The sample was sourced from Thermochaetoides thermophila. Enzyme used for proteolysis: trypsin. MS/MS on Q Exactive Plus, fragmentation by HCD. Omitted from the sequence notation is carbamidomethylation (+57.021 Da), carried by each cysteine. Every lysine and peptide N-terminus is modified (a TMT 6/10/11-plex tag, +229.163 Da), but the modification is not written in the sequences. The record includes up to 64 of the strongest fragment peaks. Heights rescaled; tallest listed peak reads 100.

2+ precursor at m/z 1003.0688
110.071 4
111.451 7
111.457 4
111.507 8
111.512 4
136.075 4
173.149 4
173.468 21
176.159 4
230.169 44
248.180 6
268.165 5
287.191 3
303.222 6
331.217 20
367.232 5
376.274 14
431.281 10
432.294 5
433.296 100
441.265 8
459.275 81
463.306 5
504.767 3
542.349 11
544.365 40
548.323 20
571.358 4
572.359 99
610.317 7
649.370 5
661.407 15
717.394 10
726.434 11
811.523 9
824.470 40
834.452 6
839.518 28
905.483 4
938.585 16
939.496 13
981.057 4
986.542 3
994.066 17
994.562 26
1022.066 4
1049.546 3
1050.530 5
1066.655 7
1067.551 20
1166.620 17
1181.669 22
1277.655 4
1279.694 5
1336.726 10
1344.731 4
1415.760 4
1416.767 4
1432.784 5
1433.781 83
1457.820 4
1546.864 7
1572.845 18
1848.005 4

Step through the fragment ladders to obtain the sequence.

Precursor m/z 1003.0688 at 2+ works out to 2004.123 Da neutral mass.

The y ions, taken from the C-terminus, build up from water plus a proton (19.018):
y1 376.274: +357.256 = K(+229.16)
y2 433.296: +57.022 = G
y3 548.323: +115.027 = D
y4 661.407: +113.084 = L/I
y5 824.470: +163.063 = Y
y6 939.496: +115.026 = D
y7 1067.551: +128.055 = Q
y8 1166.620: +99.069 = V
y10 1336.726: +170.106 = perhaps A + V, or G + L/I (order unknown)
y11 1433.781: +97.055 = P
y12 1546.864: +113.083 = L/I
Mass difference, last y ion to MH+: 458.27 = perhaps Q + T, after taking off the terminal +229.16 (order unknown)

b ladder (N-terminus first), start = proton (1.007):
b1 331.217: +330.210 = T with the terminal +229.16
b2 459.275: +128.058 = Q
b3 572.359: +113.084 = L/I
b5 726.434: +154.075 = perhaps G + P (order unknown)
b6 839.518: +113.084 = L/I
b7 938.585: +99.067 = V
b9 1181.669: +243.084 = perhaps D + Q, or E + N, or G + W (order unknown)
b10 1344.731: +163.062 = Y
b11 1457.820: +113.089 = L/I
b12 1572.845: +115.025 = D
Last b ion to MH+ minus water: 414.27 = perhaps G + K(+229.16) (order unknown)

Given the precursor mass, the b ion at 726.434 and the y ion at 1336.726 break bonds that are 57.02 apart: G

TQLPGLVQDYLDGK matches; calculated mass 2004.130 Da. The steps do not tell L from I, so the letters chosen there are not shown by the ladders.

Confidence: 0.99
Marked peaks: 136.08 is imm Y; 230.17 is intact tag; 268.17 is int(LPG); 303.22 is a1; 331.22 is b1; 367.23 is int(PGLV); 376.27 is y1; 431.28 is a2; 433.30 is y2; 441.27 is b2-H2O; 459.28 is b2; 544.37 is a3; 548.32 is y3; 572.36 is b3; 610.32 is int(PGLVQD); 661.41 is y4; 717.39 is y11^2; 726.43 is b5; 811.52 is a6; 824.47 is y5; 839.52 is b6; 938.59 is b7; 939.50 is y6; 994.07 is p-H2O^2; 994.56 is p-NH3^2; 1049.55 is y7-H2O; 1050.53 is y7-NH3; 1067.55 is y7; 1166.62 is y8; 1181.67 is b9; 1336.73 is y10; 1344.73 is b10; 1415.76 is y11-H2O; 1416.77 is y11-H2O M+1; 1433.78 is y11; 1457.82 is b11; 1546.86 is y12; 1572.85 is b12